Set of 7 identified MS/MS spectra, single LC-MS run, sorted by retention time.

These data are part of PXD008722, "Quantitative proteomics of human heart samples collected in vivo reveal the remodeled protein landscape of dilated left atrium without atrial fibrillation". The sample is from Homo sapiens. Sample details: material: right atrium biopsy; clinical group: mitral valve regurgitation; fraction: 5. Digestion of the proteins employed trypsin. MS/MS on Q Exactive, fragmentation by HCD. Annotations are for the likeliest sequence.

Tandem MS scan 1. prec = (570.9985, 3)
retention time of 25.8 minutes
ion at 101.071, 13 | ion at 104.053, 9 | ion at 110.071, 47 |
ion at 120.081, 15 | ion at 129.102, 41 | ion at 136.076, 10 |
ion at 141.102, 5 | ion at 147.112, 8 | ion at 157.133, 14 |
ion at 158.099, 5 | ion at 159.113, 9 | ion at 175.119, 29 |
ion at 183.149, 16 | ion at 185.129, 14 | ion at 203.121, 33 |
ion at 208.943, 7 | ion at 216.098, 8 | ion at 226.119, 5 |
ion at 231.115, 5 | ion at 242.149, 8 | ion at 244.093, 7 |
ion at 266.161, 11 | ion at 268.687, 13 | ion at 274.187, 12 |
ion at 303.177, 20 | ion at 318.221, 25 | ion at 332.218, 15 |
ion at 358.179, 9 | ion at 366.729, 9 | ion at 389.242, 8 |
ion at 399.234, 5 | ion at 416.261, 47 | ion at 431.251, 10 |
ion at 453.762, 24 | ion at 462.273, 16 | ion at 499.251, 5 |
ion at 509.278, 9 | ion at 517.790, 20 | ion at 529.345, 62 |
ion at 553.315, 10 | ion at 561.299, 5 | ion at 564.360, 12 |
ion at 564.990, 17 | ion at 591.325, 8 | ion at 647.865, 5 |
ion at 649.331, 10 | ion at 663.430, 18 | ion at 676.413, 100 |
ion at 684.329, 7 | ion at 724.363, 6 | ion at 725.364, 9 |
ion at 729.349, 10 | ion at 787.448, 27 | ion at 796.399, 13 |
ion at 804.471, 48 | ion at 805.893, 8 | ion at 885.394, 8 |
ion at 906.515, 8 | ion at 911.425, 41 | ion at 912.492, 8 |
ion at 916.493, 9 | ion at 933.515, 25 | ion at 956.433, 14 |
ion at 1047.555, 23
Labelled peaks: 175.119 [y1 +R], 303.177 [y2 +Q], 416.261 [y3 +L], 529.345 [y4 +L], 676.413 [y5 +F], 804.471 [y6 +Q], 933.515 [y7 +E], 1047.555 [y8 +N], 266.161 [b2 +HK], 564.360 [b5 +KGI], 663.430 [b6 +V], 332.218 [b6^2+], 389.242 [b7^2+ +N], 906.515 [b8 +E], 453.762 [b8^2+], 517.790 [b9^2+ +Q], 591.325 [b10^2+ +F], 647.865 [b11^2+ +L], 399.234 [y3-NH3], 787.448 [y6-NH3], 916.493 [y7-NH3], 509.278 [b9-NH3^2+], 564.990 [precursor-NH3^3+], 216.098 [internal NE-CO], 242.149 [internal LQ], 244.093 [internal NE], 101.071 [imm(Q)], 110.071 [imm(H)], 120.081 [imm(F)]
Candidate: HKKGIVNEQFLLQR isolated at M+1
Posterior probability: 99%
Runners-up: none

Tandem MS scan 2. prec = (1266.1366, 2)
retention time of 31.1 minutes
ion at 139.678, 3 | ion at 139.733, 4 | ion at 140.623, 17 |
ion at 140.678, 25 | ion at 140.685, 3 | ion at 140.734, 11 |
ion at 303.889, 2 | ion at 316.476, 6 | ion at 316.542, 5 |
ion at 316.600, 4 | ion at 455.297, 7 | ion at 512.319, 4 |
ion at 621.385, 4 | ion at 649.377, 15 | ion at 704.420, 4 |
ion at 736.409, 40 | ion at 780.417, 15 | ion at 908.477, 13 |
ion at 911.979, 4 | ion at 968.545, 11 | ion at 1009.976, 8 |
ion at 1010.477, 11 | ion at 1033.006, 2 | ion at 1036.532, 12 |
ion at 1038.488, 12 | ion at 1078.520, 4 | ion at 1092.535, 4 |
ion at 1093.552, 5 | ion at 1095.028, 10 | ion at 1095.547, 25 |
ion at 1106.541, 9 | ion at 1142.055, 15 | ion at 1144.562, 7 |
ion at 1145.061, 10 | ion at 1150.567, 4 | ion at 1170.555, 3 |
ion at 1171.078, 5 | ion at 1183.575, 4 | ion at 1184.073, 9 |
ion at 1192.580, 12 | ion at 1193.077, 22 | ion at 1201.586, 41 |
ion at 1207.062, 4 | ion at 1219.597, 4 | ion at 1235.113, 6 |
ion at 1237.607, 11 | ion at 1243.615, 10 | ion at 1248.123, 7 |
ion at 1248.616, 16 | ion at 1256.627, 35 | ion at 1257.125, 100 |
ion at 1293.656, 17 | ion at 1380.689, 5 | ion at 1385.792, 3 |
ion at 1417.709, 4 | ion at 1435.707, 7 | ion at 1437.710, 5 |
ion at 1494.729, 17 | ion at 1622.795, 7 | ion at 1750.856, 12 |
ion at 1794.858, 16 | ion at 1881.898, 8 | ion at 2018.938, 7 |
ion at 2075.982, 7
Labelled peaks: 736.409 [y6], 1095.547 [y9 +PFD], 1293.656 [y11 +PT], 1380.689 [y12 +S], 1437.710 [y13 +G], 1494.729 [y14 +G], 1622.795 [y15 +Q], 1750.856 [y16 +Q], 1881.898 [y17 +M], 2018.938 [y18 +H], 1009.976 [y18^2+], 2075.982 [y19 +G], 1038.488 [y19^2+], 1095.028 [y20^2+ +L], 1144.562 [y21^2+ +V], 1201.586 [y22^2+ +N], 455.297 [b4], 512.319 [b5 +G], 649.377 [b6 +H], 780.417 [b7 +M], 908.477 [b8 +Q], 1036.532 [b9 +Q], 1093.552 [b10 +G], 1150.567 [b11 +G], 1237.607 [b12 +S], 1435.707 [b14 +PT], 1794.858 [b17 +PFD], 1033.006 [b19^2+ +RN], 1106.541 [b20^2+ +F], 1142.055 [b21^2+ +A], 1192.580 [b22^2+ +T], 1078.520 [y9-NH3], 1193.077 [y22-NH3^2+], 1219.597 [b12-H2O], 1417.709 [b14-H2O], 1183.575 [b22-H2O^2+], 1184.073 [b22-NH3^2+], 621.385 [a6], 1256.627 [precursor-H2O^2+], 1257.125 [precursor-NH3^2+], 1010.477 [y18^2+ isotope], 1145.061 [y21^2+ isotope]
Candidate: KNVLGHMQQGGSPTPFDRNFATK isolated at M+1
Posterior probability: 99%
Runners-up: none

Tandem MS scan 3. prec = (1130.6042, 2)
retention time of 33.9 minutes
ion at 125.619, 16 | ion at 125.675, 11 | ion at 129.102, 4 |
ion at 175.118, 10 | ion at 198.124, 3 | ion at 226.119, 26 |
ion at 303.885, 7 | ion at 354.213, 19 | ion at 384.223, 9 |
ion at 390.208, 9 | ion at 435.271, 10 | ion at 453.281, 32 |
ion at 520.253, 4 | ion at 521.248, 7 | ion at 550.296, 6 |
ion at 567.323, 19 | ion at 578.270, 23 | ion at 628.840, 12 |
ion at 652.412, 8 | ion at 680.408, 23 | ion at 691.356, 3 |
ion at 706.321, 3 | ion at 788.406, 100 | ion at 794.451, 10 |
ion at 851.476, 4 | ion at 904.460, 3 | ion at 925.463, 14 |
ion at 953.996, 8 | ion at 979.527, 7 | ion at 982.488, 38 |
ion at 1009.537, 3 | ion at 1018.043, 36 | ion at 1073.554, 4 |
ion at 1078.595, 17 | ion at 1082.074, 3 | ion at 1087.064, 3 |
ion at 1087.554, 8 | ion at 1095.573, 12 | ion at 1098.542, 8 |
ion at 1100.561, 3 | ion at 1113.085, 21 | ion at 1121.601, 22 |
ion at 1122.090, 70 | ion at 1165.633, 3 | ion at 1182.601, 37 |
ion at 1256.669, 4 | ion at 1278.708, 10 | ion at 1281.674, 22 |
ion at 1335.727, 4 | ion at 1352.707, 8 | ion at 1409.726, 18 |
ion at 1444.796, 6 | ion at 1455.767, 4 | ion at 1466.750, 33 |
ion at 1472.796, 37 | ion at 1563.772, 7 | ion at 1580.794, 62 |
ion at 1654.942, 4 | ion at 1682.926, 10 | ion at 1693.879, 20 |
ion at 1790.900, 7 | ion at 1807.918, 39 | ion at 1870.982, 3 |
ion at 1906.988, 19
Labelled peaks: 175.118 [y1 +R], 390.208 [y4 +SGA], 521.248 [y5 +M], 578.270 [y6 +G], 691.356 [y7 +I], 788.406 [y8 +P], 925.463 [y9 +H], 982.488 [y10 +G], 1095.573 [y11 +L], 1182.601 [y12 +S], 1281.674 [y13 +V], 1352.707 [y14 +A], 1409.726 [y15 +G], 1466.750 [y16 +G], 1580.794 [y17 +N], 1693.879 [y18 +I], 1807.918 [y19 +N], 904.460 [y19^2+], 1906.988 [y20 +V], 953.996 [y20^2+], 1018.043 [y21^2+ +K], 1082.074 [y22^2+ +Q], 226.119 [b2 +PQ], 354.213 [b3 +K], 453.281 [b4 +V], 567.323 [b5 +N], 680.408 [b6 +I], 794.451 [b7 +N], 851.476 [b8 +G], 979.527 [b10 +GA], 1078.595 [b11 +V], 1165.633 [b12 +S], 1278.708 [b13 +L], 1335.727 [b14 +G], 1472.796 [b15 +H], 1682.926 [b17 +PI], 1870.982 [b19 +GM], 1563.772 [y17-NH3], 1790.900 [y19-NH3], 1009.537 [y21-NH3^2+], 1073.554 [y22-NH3^2+], 435.271 [b4-H2O], 550.296 [b5-NH3], 1455.767 [b15-NH3], 198.124 [a2], 652.412 [a6], 1444.796 [a15], 1654.942 [a17], 1121.601 [precursor-H2O^2+], 1122.090 [precursor-NH3^2+]
Candidate: PQKVNINGGAVSLGHPIGMSGAR
Posterior probability: 99%
Runners-up: none

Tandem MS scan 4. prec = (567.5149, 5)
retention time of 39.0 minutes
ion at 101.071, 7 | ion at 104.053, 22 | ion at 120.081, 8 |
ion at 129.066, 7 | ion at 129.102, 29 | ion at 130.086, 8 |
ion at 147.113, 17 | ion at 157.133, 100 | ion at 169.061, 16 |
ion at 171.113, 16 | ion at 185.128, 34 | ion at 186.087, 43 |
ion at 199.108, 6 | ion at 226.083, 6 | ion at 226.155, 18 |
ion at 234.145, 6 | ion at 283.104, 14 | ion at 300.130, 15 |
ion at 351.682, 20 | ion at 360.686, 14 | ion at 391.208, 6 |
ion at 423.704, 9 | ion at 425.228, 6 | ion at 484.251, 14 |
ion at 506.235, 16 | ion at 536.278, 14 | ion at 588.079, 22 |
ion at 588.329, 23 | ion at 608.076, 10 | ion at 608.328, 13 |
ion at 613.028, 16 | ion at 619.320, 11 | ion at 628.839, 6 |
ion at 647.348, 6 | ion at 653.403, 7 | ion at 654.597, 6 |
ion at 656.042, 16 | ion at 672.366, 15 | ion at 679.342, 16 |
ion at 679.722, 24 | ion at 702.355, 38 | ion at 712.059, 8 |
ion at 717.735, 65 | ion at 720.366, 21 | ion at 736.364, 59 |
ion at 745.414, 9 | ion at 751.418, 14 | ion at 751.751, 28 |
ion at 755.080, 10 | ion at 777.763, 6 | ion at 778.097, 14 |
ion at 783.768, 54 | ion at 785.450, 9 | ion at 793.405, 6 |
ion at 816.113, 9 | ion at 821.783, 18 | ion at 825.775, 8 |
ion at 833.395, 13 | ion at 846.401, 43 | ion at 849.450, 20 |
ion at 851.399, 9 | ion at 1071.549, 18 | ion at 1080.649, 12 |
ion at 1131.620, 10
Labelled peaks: 147.113 [y1 +K], 846.401 [y7], 423.704 [y7^2+], 1071.549 [y9 +PK], 536.278 [y9^2+], 628.839 [y11^2+ +GK], 613.028 [y16^3+], 656.042 [y17^3+ +E], 679.722 [y18^3+ +A], 717.735 [y19^3+ +N], 751.418 [y20^3+ +T], 783.768 [y21^3+ +P], 821.783 [y22^3+ +N], 185.128 [b2 +AL], 484.251 [b5 +GQN], 129.102 [y1-H2O], 130.086 [y1-NH3], 157.133 [a2], 171.113 [internal LG], 186.087 [internal GQ], 199.108 [internal PT], 226.155 [internal KP], 300.130 [internal GQN], 101.071 [imm(Q)], 104.053 [imm(M)], 751.751 [y20^3+ isotope]
Candidate: ALGQNPTNAEVLRVLGKPKPEEMNVK isolated at M+1
Posterior probability: 90%
Runners-up: none

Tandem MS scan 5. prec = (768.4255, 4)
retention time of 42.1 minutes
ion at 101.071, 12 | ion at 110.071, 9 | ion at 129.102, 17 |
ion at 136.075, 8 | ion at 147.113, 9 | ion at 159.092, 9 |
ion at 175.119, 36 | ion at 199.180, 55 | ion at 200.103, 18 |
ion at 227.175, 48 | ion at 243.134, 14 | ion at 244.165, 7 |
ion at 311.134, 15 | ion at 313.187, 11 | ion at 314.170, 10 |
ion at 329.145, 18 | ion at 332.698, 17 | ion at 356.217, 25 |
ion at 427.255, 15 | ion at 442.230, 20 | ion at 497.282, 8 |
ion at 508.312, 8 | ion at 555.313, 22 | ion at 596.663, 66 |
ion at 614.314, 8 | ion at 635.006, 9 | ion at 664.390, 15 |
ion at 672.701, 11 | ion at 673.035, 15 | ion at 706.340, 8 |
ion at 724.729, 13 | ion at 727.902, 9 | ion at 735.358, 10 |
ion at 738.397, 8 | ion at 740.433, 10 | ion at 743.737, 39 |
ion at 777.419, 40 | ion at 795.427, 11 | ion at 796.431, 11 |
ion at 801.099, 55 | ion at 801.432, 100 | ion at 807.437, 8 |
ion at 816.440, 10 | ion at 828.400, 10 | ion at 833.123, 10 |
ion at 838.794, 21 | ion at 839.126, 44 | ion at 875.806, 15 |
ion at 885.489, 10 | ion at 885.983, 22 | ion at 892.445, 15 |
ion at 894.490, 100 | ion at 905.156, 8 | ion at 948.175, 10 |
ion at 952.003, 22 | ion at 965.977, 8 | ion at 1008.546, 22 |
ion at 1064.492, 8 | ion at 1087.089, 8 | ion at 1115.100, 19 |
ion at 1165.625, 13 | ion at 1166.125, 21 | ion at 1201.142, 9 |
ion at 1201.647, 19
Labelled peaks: 175.119 [y1 +R], 664.390 [y5], 332.698 [y5^2+], 727.902 [y12^2+], 796.431 [y13^2+ +H], 894.490 [y15^2+ +PV], 596.663 [y15^3+], 952.003 [y16^2+ +D], 635.006 [y16^3+], 1008.546 [y17^2+ +I], 672.701 [y17^3+], 724.729 [y19^3+ +GV], 1115.100 [y20^2+ +G], 743.737 [y20^3+], 1165.625 [y21^2+ +T], 777.419 [y21^3+], 1201.142 [y22^2+ +A], 801.099 [y22^3+], 838.794 [y23^3+ +I], 905.156 [y25^3+ +AQ], 948.175 [y26^3+ +E], 227.175 [b2 +LL], 356.217 [b3 +E], 427.255 [b4 +A], 555.313 [b5 +Q], 885.489 [y15-H2O^2+], 885.983 [y15-NH3^2+], 1087.089 [b21-H2O^2+], 199.180 [a2], 200.103 [internal AQ], 243.134 [internal LE], 311.134 [internal EAQ-H2O], 313.187 [internal AQI], 314.170 [internal LEA], 329.145 [internal EAQ], 442.230 [internal LEAQ], 101.071 [imm(Q)], 110.071 [imm(H)], 136.075 [imm(Y)], 673.035 [y17^3+ isotope], 801.432 [y22^3+ isotope], 839.126 [y23^3+ isotope], 1166.125 [y21^2+ isotope], 1201.647 [y22^2+ isotope]
Candidate: LLEAQIATGGVIDPVHSHRVPVDVAYRR isolated at M+2
Posterior probability: 99%
Runners-up: none

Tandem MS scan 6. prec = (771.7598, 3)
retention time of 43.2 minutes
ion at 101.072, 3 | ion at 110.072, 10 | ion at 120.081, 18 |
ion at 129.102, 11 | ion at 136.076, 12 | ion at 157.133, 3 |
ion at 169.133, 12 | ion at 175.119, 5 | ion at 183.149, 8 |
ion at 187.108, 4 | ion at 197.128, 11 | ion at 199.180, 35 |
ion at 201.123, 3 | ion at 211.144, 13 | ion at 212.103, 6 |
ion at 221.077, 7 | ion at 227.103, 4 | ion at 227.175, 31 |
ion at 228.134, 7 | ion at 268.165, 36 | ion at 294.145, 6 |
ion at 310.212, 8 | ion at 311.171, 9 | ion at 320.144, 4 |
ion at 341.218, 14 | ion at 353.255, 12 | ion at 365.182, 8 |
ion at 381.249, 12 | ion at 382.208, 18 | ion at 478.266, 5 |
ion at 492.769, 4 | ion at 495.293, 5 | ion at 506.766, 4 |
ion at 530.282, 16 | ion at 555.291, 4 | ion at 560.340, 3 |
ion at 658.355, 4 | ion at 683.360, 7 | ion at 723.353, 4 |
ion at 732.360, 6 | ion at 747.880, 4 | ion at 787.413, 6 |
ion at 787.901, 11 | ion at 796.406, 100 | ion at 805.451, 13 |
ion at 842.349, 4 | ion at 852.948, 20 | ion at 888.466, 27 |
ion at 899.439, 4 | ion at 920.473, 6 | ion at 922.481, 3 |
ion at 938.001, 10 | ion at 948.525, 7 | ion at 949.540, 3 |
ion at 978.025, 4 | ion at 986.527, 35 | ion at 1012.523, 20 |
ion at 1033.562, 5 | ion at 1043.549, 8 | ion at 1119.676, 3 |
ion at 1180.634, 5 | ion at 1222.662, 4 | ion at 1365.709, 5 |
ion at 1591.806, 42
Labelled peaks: 805.451 [y7], 920.473 [y8 +D], 1033.562 [y9 +I], 1180.634 [y10 +F], 1365.709 [y12 +GQ], 683.360 [y12^2+], 747.880 [y13^2+ +E], 1591.806 [y14 +P], 796.406 [y14^2+], 852.948 [y15^2+ +I], 888.466 [y16^2+ +A], 938.001 [y17^2+ +V], 986.527 [y18^2+ +P], 1043.549 [y19^2+ +N], 227.175 [b2 +IL], 341.218 [b3 +N], 129.102 [y1-H2O], 199.180 [a2], 169.133 [internal PV-CO], 183.149 [internal IP-CO], 197.128 [internal PV], 211.144 [internal IP], 212.103 [internal NP], 227.103 [internal PE], 228.134 [internal LN], 268.165 [internal PVA], 311.171 [internal NPV], 381.249 [internal PVAI], 382.208 [internal NPVA], 101.072 [imm(Q)], 120.081 [imm(F)]
Candidate: ILNPVAIPEGQFIDSRKGTEK isolated at M+1
Posterior probability: 99%
Runners-up: none

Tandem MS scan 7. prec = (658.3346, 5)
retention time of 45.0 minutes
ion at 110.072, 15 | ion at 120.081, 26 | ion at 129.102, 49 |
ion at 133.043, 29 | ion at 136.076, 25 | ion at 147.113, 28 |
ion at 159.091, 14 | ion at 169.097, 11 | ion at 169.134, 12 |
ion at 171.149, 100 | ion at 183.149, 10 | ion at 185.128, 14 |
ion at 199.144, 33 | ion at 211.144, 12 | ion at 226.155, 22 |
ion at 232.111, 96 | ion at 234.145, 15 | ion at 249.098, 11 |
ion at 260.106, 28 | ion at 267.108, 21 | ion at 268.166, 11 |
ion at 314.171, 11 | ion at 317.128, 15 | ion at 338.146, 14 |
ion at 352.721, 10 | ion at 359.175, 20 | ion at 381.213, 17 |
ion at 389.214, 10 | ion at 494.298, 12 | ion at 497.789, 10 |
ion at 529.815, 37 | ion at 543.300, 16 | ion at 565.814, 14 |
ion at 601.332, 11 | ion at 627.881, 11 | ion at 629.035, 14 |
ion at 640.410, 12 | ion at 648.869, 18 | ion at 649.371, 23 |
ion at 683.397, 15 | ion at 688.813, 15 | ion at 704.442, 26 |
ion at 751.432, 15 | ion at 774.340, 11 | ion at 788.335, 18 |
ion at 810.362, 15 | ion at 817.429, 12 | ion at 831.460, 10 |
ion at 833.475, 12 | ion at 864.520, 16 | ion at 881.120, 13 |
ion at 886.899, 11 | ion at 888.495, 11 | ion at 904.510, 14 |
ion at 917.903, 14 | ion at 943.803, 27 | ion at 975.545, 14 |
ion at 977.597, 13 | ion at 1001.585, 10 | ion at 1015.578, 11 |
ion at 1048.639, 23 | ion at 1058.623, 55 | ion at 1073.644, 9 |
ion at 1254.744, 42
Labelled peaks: 147.113 [y1 +K], 234.145 [y2 +S], 381.213 [y3 +F], 494.298 [y4 +I], 352.721 [y6^2+ +PI], 833.475 [y7 +E], 1058.623 [y9 +PK], 529.815 [y9^2+], 1254.744 [y11 +PV], 627.881 [y11^2+], 881.120 [y22^3+], 943.803 [y24^3+ +GM], 199.144 [b2 +VV], 359.175 [b3 +C[+57.0215]], 129.102 [y1-H2O], 171.149 [a2], 183.149 [internal PI-CO], 211.144 [internal PI], 226.155 [internal PK], 232.111 [internal VC[+57.0215]-CO], 260.106 [internal VC[+57.0215]], 317.128 [internal C[+57.0215]VG], 110.072 [imm(H)], 120.081 [imm(F)], 133.043 [imm(C(cam))], 136.076 [imm(Y)]
Candidate: VVC[+57.0215]VGMNYVDHC[+57.0215]KEQNVPVPKEPIIFSK isolated at M+1
Posterior probability: 85%
Runners-up: something unlisted, probability 15%